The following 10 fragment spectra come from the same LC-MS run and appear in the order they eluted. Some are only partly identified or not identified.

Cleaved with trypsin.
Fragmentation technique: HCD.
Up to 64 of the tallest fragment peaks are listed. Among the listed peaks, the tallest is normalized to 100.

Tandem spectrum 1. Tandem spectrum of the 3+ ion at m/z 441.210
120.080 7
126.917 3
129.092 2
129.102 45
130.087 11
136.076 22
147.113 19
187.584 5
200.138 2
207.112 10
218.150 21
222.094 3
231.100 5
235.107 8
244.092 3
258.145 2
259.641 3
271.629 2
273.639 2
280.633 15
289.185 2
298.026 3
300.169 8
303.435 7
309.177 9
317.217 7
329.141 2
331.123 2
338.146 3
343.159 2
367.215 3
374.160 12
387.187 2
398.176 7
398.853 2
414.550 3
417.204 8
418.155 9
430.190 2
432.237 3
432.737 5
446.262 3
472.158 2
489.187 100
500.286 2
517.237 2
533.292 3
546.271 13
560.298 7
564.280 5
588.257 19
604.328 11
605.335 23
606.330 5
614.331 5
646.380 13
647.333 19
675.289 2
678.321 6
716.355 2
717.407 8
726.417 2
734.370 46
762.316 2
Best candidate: RGC(+57.02)DVSSNEVAK - medium
Peaks accounted for:
ion	m/z
y1-18	129.10
y1-17	130.09
y1	147.11
b3^2+	187.58
y2-18	200.14
y2	218.15
internal NE	244.09
y3	317.22
b6-18^2+	329.14
internal SNE	331.12
b6^2+	338.15
internal NEV	343.16
b3	374.16
internal SSNE	418.16
internal SNEV	430.19
y4	446.26
b4-17	472.16
b4	489.19
y5	560.30
b5	588.26
y6	647.33
b6	675.29
y7-18	716.36
y7	734.37
b7	762.32

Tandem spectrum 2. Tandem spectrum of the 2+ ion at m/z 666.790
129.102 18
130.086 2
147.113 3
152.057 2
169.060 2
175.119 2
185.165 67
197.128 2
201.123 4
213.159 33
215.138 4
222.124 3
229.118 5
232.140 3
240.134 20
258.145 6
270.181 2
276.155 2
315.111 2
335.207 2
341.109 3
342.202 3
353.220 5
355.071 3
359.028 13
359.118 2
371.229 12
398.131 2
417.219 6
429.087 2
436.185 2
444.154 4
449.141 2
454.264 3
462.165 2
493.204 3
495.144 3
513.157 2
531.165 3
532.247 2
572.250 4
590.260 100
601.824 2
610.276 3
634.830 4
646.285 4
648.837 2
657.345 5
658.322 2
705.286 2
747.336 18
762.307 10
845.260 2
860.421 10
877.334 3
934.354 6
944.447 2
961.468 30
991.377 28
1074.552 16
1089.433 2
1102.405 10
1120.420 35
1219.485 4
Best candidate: IVEGGDGDPGC(+57.02)EK - high
Share of listed intensity explained: 64%; Order not shown by the fragments: none
Peaks accounted for:
ion	m/z
y1-18	129.10
y1-17	130.09
y1	147.11
a2	185.17
internal VE-28	201.12
b2	213.16
internal VE	229.12
y2-18	258.15
y2	276.16
internal PGC(+57.02)	315.11
b3	342.20
internal EGGD	359.12
y3	436.19
internal PGC(+57.02)E	444.15
y4	493.20
y5-18	572.25
y5	590.26
b7-18	610.28
y6	705.29
y7	762.31
y8	877.33
y9	934.35
y10	991.38
y11-18	1102.41
y11	1120.42
y12	1219.49

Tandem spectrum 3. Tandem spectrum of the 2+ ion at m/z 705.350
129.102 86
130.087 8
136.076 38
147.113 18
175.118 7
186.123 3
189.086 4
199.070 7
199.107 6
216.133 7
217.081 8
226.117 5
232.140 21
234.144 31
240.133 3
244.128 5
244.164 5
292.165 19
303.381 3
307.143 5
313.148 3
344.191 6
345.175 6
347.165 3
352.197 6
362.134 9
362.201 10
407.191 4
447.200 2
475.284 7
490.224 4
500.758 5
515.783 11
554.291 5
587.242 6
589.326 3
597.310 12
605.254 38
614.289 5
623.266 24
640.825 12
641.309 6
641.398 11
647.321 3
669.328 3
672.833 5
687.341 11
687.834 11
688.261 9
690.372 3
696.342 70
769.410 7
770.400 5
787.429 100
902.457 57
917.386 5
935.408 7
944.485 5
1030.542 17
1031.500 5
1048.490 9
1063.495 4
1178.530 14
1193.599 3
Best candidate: ESYKDPTNLQSK - high
Share of listed intensity explained: 80%; Order not shown by the fragments: none
Peaks accounted for:
ion	m/z
y1-18	129.10
y1-17	130.09
imm(Y)	136.08
y1	147.11
a2	189.09
b2-18	199.07
internal PT	199.11
y2-18	216.13
b2	217.08
y2	234.14
internal KD	244.13
internal YK	292.17
internal PTN	313.15
y3-18	344.19
y3-17	345.18
b3-18	362.13
y3	362.20
internal YKD	407.19
y4	475.28
b4-18	490.22
y9^2+	515.78
internal PTNLQ	554.29
y5	589.33
y10^2+	597.31
b5-18	605.25
b5	623.27
y11^2+	640.83
y6	690.37
precursor-18^2+	696.34
y7-18	769.41
y7-17	770.40
y7	787.43
y8	902.46
b8-18	917.39
b8	935.41
y9	1030.54
b9	1048.49
y10	1193.60

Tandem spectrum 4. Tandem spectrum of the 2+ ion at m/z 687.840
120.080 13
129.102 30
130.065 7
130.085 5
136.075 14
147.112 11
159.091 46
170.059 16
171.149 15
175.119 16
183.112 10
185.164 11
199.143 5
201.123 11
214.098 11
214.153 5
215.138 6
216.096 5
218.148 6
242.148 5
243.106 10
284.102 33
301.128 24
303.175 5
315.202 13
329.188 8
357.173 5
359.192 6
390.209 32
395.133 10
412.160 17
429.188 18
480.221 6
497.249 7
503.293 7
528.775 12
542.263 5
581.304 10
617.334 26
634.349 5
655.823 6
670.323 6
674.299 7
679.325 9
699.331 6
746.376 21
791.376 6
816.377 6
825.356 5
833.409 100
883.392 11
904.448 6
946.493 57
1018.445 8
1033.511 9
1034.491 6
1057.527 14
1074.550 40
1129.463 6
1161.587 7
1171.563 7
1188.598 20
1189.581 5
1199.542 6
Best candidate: none found

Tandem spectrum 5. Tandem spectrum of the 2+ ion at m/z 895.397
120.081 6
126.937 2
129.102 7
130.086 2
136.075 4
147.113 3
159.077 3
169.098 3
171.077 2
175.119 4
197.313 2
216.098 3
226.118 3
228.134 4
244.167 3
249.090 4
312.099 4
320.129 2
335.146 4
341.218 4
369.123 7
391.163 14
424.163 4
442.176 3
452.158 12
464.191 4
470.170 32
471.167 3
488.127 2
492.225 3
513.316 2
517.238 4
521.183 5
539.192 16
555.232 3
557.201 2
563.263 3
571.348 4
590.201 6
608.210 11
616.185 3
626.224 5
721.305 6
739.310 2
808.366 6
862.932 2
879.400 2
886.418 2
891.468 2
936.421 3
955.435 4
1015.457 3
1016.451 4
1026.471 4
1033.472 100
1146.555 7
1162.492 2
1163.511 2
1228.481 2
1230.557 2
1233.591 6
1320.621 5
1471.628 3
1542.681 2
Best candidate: C(+39.99)PAGTSSLPGASSAVEC(+57.02)R - medium
Peaks accounted for:
ion	m/z
internal GT	159.08
internal PA	169.10
y1	175.12
internal GAS	216.10
internal PAG	226.12
b3	312.10
y2	335.15
b4	369.12
a5	442.18
b5-18	452.16
y3	464.19
b5	470.17
y10^2+	517.24
b6-18	539.19
b6	557.20
y4	563.26
b7-18	626.22
b8-18	739.31
y7	808.37
y8	879.40
y9	936.42
y10-18	1015.46
y10-17	1016.45
y10	1033.47
y11	1146.56
y12	1233.59
y13	1320.62

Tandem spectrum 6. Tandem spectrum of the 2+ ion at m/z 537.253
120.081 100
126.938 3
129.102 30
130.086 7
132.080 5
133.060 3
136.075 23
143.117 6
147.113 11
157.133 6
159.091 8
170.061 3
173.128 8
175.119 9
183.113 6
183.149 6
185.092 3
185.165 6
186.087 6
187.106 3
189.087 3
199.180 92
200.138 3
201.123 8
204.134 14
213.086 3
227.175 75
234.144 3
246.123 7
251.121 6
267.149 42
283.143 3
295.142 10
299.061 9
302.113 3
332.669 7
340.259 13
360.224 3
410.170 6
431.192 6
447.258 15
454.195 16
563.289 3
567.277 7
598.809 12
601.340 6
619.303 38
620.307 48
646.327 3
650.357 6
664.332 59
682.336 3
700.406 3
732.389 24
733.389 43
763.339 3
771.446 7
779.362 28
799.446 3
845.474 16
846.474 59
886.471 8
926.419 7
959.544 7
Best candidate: FFDPLGM(+31.99)SK - fairly high
Share of listed intensity explained: 39%; Order not shown by the fragments: G6-M7
Peaks accounted for:
ion	m/z
imm(F)	120.08
y1-18	129.10
y1-17	130.09
y1	147.11
y2	234.14
a2	267.15
b2	295.14
y6^2+	332.67
b3	410.17
internal PLGM(+31.99)	431.19
y4	454.20
y5	567.28
b5	620.31
y6-18	646.33
y6	664.33
y7	779.36
y8	926.42

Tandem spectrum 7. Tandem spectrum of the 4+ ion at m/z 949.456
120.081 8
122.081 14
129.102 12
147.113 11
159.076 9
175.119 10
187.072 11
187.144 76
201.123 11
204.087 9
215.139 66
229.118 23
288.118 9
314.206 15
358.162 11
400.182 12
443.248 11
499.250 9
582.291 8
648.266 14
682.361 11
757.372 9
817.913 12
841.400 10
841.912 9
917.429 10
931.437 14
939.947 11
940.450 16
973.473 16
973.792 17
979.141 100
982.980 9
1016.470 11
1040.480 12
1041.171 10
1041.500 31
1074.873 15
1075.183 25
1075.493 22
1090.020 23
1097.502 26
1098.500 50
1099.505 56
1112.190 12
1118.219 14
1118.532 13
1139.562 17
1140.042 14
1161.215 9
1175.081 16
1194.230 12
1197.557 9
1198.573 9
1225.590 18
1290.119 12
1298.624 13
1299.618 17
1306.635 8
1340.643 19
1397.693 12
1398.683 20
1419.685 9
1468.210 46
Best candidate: TIVEETGEPSATETAVVDNTDKESTERAEVTEVEK with an M+1 precursor - high
Share of listed intensity explained: 56%; Order not shown by the fragments: T1-I2, E5-T6, G7-E8, S10-A11, N19-D21, K22-T31, E32-E34
Peaks accounted for:
ion	m/z
y1-18	129.10
y1	147.11
internal TG	159.08
internal GE	187.07
a2	187.14
internal VT	201.12
b2	215.14
internal VE	229.12
internal ETG	288.12
b3	314.21
internal VEE	358.16
b4	443.25
y14^2+	817.91
b8-18	841.40
y16-17^2+	917.43
y27^3+	979.14
y17^2+	982.98
y18^2+	1040.48
y29^3+	1041.17
y29^3+ M+1	1041.50
y19^2+	1090.02
b31^3+	1097.50
y20^2+	1139.56
y21^2+	1175.08
b12-18	1197.56
y22^2+	1225.59
y23^2+	1290.12
y24^2+	1340.64
y26^2+	1419.69
y27^2+	1468.21

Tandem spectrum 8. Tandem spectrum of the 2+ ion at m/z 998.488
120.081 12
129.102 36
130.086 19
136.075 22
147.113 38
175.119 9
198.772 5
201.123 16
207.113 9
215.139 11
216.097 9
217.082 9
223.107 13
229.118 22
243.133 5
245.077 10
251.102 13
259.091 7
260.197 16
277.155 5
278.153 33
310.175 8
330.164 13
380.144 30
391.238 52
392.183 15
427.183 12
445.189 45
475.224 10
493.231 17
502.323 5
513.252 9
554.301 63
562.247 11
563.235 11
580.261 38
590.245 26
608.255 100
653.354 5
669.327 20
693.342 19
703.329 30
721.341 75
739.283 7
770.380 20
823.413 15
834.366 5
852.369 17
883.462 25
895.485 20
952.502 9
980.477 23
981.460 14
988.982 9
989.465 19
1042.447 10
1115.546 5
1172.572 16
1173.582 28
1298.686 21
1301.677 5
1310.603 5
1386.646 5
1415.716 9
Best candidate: AYDTENKGYFTSDELLK with an M+2 precursor - medium; or AYDTEN(+0.98)KGYFTSDELLK with an M+1 precursor - very low
Peaks accounted for (first sequence):
ion	m/z
imm(F)	120.08
y1-18	129.10
y1-17	130.09
imm(Y)	136.08
y1	147.11
a2	207.11
y2	260.20
y4	502.32
y8	952.50
b9	1042.45
y10	1172.57
y10 M+1	1173.58

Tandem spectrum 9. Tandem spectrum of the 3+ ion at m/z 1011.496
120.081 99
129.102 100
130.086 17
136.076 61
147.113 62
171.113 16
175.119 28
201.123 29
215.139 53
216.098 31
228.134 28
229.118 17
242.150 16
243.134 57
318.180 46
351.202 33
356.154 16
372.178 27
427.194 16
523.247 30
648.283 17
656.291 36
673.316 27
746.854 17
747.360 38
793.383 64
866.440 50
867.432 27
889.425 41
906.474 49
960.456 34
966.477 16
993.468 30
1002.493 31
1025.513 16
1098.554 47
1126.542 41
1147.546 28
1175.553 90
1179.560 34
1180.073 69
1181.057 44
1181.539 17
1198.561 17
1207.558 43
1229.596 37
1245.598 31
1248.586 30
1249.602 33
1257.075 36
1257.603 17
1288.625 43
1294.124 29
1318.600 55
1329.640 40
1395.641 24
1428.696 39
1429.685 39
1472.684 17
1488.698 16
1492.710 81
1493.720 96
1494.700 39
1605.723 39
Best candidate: ASNTAEVYFDN(+0.98)VKVPM(+15.99)ENVLGNVGDGFK with an M+1 precursor - fairly high
Share of listed intensity explained: 48%; Species: Stylophora pistillata; Order not shown by the fragments: A1-T4, F9-V14, M16-V19, G21-V23, G24-D25, G26-F27
Peaks accounted for:
ion	m/z
imm(F)	120.08
y1-18	129.10
y1-17	130.09
imm(Y)	136.08
y1	147.11
y3	351.20
b4-18	356.15
b5-18	427.19
y5	523.25
b7-17	656.29
b7	673.32
y14^2+	746.85
y14^2+ M+1	747.36
y8	793.38
y9-17	889.43
y9	906.47
y20^2+	1098.55
y21^2+	1180.07
y22^2+	1229.60
y23^2+	1294.12
y24^2+	1329.64
y13	1395.64
y26-17^2+	1428.70
y14	1492.71
y14 M+1	1493.72

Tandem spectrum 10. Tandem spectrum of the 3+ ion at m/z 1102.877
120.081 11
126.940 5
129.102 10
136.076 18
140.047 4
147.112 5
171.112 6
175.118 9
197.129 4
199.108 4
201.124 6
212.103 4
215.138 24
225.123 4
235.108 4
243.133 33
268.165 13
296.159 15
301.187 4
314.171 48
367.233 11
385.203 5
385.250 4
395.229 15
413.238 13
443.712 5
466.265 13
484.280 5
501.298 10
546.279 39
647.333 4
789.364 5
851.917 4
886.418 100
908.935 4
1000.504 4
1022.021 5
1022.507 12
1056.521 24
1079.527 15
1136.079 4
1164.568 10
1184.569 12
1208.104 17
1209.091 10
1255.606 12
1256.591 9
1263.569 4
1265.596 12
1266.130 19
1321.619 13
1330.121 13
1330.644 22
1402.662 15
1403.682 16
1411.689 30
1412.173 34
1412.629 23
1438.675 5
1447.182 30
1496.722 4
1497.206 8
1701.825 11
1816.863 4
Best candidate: ELAVAYEDSGIDLLDNGKFAQGLPGADGAWGR with an M+1 precursor - high
Share of listed intensity explained: 74%; Order not shown by the fragments: E1-L2, N16-K18, G22-L23, G25-D27, G28-G31
Peaks accounted for:
ion	m/z
imm(F)	120.08
imm(Y)	136.08
internal AV	171.11
y1	175.12
a2	215.14
b2-18	225.12
internal AY	235.11
b2	243.13
internal GLP	268.17
b3-18	296.16
b3	314.17
b4-18	395.23
b4	413.24
y9^2+	443.71
b5-18	466.27
b5	484.28
y5	546.28
b6	647.33
y8	789.36
y9	886.42
y18^2+	908.94
y20^2+	1022.02
y11	1056.52
y21^2+	1079.53
y22^2+	1136.08
y23^2+	1164.57
y12	1184.57
y24^2+	1208.10
y13	1255.61
y25-18^2+	1256.59
b12	1263.57
y25^2+	1265.60
y26-17^2+	1321.62
y26^2+	1330.12
y14	1402.66
y27^2+	1411.69
y28-17^2+	1438.68
y28^2+	1447.18
y29^2+	1496.72
y17	1701.83
y18	1816.86